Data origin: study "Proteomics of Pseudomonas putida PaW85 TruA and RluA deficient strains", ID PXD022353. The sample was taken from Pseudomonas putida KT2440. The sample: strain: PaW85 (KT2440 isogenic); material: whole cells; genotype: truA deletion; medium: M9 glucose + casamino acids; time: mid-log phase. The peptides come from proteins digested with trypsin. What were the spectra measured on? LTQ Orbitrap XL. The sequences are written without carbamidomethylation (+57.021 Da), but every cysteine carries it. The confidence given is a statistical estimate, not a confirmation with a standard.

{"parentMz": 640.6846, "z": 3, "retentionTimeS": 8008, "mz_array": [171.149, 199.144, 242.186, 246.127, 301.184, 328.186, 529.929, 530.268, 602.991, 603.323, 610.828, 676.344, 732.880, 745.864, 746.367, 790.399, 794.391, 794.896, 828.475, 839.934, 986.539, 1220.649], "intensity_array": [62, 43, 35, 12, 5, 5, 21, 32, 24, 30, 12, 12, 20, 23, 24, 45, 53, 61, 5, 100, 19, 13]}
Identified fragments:
ion	m/z
y15^2+	839.934
y14^2+	790.399
b2	242.186
y16^3+ M+1	603.323
y16^3+	602.991
y13^2+	732.880
y9	986.539
y11	1220.649
y11^2+	610.828
y12^2+	676.344
int(VDL)	328.186
y7	828.475
y3	301.184
Candidate: LKVDLMSFSAHKVYGPK (prob. 99%)
Modifications: none | Calculated mass: 1919.0339 Da | Share of listed intensity explained: 49% | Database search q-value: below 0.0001 | From protein: Cysteine desulfurase IscS (iscS, Q88PK8) | Position in protein: 195-211